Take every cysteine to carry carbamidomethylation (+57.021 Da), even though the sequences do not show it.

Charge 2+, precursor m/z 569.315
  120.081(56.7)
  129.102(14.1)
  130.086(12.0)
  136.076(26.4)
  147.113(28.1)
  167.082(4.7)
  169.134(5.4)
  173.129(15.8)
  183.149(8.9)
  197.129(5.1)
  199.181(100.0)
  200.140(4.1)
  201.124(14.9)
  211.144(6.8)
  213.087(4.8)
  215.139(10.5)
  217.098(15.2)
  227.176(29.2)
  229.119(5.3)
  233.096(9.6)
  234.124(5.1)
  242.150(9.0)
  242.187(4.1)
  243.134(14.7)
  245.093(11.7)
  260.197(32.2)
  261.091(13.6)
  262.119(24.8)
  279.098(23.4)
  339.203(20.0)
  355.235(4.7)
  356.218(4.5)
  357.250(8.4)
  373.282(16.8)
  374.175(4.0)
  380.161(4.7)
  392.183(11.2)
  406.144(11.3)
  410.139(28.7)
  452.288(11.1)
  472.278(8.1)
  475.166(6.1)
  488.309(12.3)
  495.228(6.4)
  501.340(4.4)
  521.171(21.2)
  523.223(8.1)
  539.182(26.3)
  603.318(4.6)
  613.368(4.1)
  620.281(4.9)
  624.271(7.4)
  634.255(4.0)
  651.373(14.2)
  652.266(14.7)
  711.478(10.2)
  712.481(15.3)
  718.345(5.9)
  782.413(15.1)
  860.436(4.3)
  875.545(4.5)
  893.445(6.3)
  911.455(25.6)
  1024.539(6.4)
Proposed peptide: LLEMYDIIK, probability 50%; else ILEMYDIIK, probability 50%
Marked peaks (first sequence):
- y1, 147.113
- y2, 260.197
- y3, 373.282
- y4, 488.309
- y5, 651.373
- y6, 782.413
- y7, 911.455
- y8, 1024.539
- b2, 227.176
- b3, 356.218
- y1-H2O, 129.102
- y1-NH3, 130.086
- y2-H2O, 242.187
- y7-H2O, 893.445
- a2, 199.181
- internal-LEM, 374.175
- internal-YDI, 392.183
- internal-MYD, 410.139
- internal-MYDI, 523.223
- internal-EMYD, 539.182
- Y immonium, 136.076

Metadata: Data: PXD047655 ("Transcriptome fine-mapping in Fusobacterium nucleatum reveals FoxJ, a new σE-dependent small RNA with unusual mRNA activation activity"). The material is from Fusobacterium nucleatum subsp. nucleatum ATCC 23726. Experimental condition: strain: ATCC 23726; material: cells; genome: NZ_CP028109.1. Proteolysis: trypsin. Which instrument and fragmentation? Orbitrap Fusion and HCD.